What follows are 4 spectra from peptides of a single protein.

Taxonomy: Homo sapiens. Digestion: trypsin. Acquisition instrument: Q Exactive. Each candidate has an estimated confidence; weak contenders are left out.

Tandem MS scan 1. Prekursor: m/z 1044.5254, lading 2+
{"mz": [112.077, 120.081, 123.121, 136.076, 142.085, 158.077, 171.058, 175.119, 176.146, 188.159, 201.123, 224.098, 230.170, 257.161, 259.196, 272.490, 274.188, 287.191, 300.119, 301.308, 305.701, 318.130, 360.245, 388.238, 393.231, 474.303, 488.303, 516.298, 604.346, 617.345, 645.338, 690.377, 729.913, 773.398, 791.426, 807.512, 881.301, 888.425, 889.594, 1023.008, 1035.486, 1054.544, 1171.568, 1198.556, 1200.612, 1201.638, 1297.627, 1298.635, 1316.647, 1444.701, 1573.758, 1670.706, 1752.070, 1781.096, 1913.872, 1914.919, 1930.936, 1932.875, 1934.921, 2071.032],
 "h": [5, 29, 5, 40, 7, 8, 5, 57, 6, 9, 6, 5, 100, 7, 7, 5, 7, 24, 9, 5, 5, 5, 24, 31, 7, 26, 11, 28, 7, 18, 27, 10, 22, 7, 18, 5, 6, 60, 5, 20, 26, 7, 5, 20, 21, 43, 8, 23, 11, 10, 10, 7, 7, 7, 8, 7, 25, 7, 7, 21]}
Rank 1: (+229.16)-GTQEQDFYVTSETVVR
Conf.: almost certain, 99%
Peak assignments:
  120.081 imm F
  136.076 imm Y
  175.119 y1
  201.123 internal VT
  230.170 cleaved tag
  257.161 y2-NH3
  259.196 a1
  274.188 y2
  287.191 b1
  300.119 internal TSE-H2O
  318.130 internal TSE
  360.245 a2
  388.238 b2
  474.303 y4
  488.303 a3
  516.298 b3
  617.345 a4
  645.338 b4
  690.377 y6
  773.398 b5
  791.426 y7
  888.425 b6
  1035.486 b7
  1198.556 b8
  1297.627 b9
  1298.635 y11-NH3

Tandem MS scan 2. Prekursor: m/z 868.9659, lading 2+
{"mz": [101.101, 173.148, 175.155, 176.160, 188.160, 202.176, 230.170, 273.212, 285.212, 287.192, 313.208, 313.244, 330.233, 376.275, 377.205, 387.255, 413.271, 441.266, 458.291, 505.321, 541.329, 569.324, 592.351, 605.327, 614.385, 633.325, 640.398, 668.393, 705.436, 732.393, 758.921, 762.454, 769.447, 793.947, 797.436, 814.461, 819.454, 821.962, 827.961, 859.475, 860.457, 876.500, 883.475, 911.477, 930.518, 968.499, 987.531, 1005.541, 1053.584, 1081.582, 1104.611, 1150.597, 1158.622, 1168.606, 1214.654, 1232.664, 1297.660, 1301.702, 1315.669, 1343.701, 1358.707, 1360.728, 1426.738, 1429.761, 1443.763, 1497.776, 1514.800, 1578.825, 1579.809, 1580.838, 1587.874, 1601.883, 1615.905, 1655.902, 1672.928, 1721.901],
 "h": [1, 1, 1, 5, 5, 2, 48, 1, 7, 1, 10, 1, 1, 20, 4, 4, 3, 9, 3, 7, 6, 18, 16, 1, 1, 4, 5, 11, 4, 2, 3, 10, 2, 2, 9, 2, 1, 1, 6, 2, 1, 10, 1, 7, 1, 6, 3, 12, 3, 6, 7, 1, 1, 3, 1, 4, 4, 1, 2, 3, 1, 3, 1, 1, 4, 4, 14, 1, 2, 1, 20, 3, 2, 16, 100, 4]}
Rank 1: (+229.16)-M(+15.99)QQVENGLSEK(+229.16)
Conf.: almost certain, 99%
Peak assignments:
  230.170 cleaved tag
  376.275 y1
  377.205 b1
  441.266 b2-CH4SO
  505.321 y2
  569.324 b3-CH4SO
  592.351 y3
  605.327 a3
  633.325 b3
  668.393 b4-CH4SO
  705.436 y4
  732.393 b4
  762.454 y5
  797.436 b5-CH4SO
  859.475 y6-NH3
  860.457 prec-NH3++
  876.500 y6
  911.477 b6-CH4SO
  968.499 b7-CH4SO
  987.531 y7-H2O
  1005.541 y7
  1081.582 b8-CH4SO
  1104.611 y8
  1214.654 y9-H2O
  1232.664 y9
  1297.660 b10-CH4SO
  1343.701 y10-NH3
  1360.728 y10

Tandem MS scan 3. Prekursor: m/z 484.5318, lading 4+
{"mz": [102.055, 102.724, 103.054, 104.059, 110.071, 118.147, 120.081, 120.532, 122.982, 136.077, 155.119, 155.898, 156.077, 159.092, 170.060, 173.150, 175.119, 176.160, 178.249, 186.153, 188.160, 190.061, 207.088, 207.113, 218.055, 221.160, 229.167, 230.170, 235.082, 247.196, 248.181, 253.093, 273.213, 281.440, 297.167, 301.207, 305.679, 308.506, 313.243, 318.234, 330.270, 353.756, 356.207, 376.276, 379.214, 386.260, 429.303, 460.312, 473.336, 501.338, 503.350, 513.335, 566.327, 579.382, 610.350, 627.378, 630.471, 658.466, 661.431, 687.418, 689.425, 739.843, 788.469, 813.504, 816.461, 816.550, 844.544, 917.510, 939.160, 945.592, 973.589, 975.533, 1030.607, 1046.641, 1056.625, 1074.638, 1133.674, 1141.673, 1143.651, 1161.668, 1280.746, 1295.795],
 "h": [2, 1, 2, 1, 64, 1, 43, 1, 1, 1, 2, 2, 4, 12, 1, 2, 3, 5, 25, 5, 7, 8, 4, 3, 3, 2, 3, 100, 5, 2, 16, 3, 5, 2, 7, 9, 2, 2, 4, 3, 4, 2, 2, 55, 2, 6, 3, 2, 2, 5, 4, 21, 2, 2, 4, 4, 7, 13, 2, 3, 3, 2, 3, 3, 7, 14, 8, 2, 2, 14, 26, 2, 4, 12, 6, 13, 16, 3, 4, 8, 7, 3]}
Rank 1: (+229.16)-AK(+229.16)WETSFNHK(+229.16)
Conf.: almost certain, 99%
Peak assignments:
  102.055 imm E
  110.071 imm H
  120.081 imm F
  159.092 imm W
  230.170 cleaved tag
  273.213 a1
  301.207 b1
  305.679 y3-NH3++
  376.276 y1
  379.214 y4-NH3++
  513.335 y2
  610.350 y3-NH3
  627.378 y3
  630.471 a2
  658.466 b2
  816.550 a3
  844.544 b3
  945.592 a4
  973.589 b4
  1046.641 a5
  1056.625 b5-H2O
  1074.638 b5
  1133.674 a6
  1143.651 b6-H2O
  1161.668 b6

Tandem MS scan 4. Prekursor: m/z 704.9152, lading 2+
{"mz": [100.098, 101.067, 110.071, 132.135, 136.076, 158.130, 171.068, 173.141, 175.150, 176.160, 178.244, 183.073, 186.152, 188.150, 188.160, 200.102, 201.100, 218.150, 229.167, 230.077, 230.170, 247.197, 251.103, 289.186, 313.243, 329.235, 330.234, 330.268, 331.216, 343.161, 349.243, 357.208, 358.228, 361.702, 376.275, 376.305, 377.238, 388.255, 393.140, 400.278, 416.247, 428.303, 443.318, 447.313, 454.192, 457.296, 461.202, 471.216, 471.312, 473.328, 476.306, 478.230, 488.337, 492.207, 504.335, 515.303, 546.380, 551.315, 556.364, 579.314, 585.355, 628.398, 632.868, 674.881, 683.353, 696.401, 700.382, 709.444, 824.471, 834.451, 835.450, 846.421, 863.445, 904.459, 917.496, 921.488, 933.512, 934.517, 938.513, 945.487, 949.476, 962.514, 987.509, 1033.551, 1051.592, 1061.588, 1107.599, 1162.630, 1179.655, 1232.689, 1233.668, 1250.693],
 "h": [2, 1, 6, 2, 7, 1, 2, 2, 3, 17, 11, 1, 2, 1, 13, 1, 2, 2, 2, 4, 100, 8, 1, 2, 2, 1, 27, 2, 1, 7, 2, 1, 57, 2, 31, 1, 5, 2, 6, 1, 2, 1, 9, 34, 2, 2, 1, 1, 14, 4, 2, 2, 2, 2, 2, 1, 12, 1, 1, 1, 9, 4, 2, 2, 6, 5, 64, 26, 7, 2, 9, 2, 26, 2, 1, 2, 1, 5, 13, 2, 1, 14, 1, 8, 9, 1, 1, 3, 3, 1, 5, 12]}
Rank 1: (+229.16)-QINDYVAK(+229.16)
Conf.: almost certain, 99%
Peak assignments:
  136.076 imm Y
  230.077 internal ND
  230.170 cleaved tag
  330.234 a1
  343.161 internal IND
  358.228 b1
  376.275 y1
  393.140 internal NDY
  443.318 a2
  447.313 y2
  471.312 b2
  492.207 internal NDYV
  546.380 y3
  585.355 b3
  683.353 b4-NH3
  696.401 prec-NH3++
  700.382 b4
  709.444 y4
  824.471 y5
  835.450 a5
  846.421 b5-NH3
  863.445 b5
  921.488 y6-NH3
  934.517 a6
  938.513 y6
  945.487 b6-NH3
  962.514 b6
  1033.551 b7
  1051.592 y7

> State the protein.
Plasma serine protease inhibitor (SERPINA5, P05154).

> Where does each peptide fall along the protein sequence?
QINDYVAK (171-178), AKWETSFNHK (207-216), GTQEQDFYVTSETVVR (217-232), MQQVENGLSEK (275-285).

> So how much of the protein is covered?
They cover 11% of the protein, 45 of its 406 residues.